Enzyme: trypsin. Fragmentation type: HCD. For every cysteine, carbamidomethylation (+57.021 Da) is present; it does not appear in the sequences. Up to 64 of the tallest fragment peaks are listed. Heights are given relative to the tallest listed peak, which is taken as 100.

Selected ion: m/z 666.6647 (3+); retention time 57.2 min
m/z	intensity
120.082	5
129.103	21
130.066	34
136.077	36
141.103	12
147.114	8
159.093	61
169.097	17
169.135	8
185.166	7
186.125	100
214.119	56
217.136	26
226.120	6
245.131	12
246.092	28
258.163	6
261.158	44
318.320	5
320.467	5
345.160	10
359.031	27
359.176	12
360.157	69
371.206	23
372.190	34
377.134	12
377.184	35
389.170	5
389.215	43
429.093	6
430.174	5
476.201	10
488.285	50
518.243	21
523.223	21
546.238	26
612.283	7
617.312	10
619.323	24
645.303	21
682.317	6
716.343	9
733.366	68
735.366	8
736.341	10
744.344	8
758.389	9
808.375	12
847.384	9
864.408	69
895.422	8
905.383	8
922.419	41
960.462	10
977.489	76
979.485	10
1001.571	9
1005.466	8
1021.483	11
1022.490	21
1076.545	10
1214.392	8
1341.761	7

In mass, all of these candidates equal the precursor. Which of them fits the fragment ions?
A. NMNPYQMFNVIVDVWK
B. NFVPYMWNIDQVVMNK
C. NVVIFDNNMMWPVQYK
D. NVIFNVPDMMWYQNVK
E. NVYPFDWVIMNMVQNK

Selected: E, NVYPFDWVIMNMVQNK. Match counts for b and y ions: 2 for A, 2 for B, 2 for C, 3 for D and 14 for E.

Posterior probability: 99%
Explained peaks: 186.125 a2, 977.489 y8, 864.408 y7, 360.157 b3-NH3, 733.366 y6, 159.093 Imm-W, 214.119 b2, 488.285 y4, 261.158 y2, 389.215 y3, 922.419 b7, 136.077 Imm-Y, 377.184 b3, 372.190 y3-NH3, 246.092 internal MN, 546.238 internal PFDW, 217.136 internal PF-CO, 619.323 y5, 371.206 y3-H2O, 645.303 internal PFDWV, 129.103 y1-H2O, 523.223 internal YPFD, 359.176 b3-H2O, 377.134 internal MNM, 245.131 internal PF, 1021.483 b8, 1076.545 y9, 960.462 y8-NH3, 736.341 b6, 476.201 internal MNMV, 345.160 internal NMV, 847.384 y7-NH3, 758.389 internal PFDWVI, 716.343 y6-NH3, 147.114 y1, 905.383 b7-NH3, 120.082 Imm-F